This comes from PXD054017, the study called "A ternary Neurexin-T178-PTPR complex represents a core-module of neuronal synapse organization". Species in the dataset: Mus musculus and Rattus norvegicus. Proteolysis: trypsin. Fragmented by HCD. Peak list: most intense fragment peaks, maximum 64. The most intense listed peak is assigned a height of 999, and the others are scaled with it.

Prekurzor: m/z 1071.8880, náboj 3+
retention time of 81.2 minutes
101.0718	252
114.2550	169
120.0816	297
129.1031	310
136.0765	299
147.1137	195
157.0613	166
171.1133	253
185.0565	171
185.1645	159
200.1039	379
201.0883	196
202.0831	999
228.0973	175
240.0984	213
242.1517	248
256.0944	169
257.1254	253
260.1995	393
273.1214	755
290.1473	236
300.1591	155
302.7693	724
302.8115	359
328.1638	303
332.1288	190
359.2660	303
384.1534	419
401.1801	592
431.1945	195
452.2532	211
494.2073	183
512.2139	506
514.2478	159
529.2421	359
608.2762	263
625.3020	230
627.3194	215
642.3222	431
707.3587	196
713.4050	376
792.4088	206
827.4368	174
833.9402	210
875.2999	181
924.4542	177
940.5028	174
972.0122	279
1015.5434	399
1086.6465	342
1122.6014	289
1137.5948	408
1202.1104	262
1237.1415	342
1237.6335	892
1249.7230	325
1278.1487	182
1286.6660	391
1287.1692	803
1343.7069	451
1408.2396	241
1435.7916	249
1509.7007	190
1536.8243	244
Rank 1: SNAQQIVAEMLSYLETADYSIREEIVLK (confidence 90%)
PTMs: none
Monoisotopic mass: 3212.6275 Da
Mass error: +4.6 ppm
Intensity explained: 63%
Observed mass: 3212.642 Da
Ion assignments: [(202.08, "b2"), (1237.63, "y21²⁺ M+1"), (1287.17, "y22²⁺ M+1"), (273.12, "b3"), (401.18, "b4"), (512.21, "b5-NH3"), (642.32, "b6"), (384.15, "b4-NH3"), (260.20, "y2"), (1286.67, "y22²⁺"), (200.10, "int AQ"), (713.41, "y6-NH3"), (529.24, "b5"), (1086.65, "y9"), (1237.14, "y21²⁺"), (1249.72, "y10"), (129.10, "y1-H2O"), (328.16, "int AQQ"), (359.27, "y3"), (136.08, "imm(Y)"), (171.11, "int VA"), (257.13, "int QQ"), (101.07, "imm(Q)"), (1435.79, "y12"), (242.15, "int QI"), (1536.82, "y13"), (625.30, "b6-NH3"), (201.09, "int AE"), (147.11, "y1"), (332.13, "int AEM"), (1278.15, "y22-NH3²⁺"), (924.45, "b9-NH3"), (185.06, "b2-NH3"), (256.09, "b3-NH3"), (300.16, "int VAE")]